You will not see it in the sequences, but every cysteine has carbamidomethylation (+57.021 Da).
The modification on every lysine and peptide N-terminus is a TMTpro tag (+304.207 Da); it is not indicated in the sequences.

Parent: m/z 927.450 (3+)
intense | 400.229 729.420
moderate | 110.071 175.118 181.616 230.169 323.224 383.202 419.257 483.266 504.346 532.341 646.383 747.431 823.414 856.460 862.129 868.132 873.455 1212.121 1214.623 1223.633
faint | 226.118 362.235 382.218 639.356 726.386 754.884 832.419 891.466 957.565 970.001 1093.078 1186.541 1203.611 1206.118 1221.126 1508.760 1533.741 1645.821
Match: NIFFS(+79.97)PLS(+79.97)LS(+79.97)AALGM(+15.99)VRLGAR
Est. probability: 0.45
Not ruled out: other (0.55)
Precursor neutral mass: 2779.328 Da
Assignments:
175.118	y1
419.257	b1
504.346	a2
532.341	b2
1203.611	b7

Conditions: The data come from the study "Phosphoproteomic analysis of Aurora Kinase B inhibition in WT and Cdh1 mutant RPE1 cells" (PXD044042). Material from Homo sapiens was analysed. Conditions of this sample: strain: RPE1; material: cells; tmt mix: wild type and Cdh1 mutant, barasertib and untreated. Proteins were digested with trypsin. Instrument: Orbitrap Eclipse, HCD.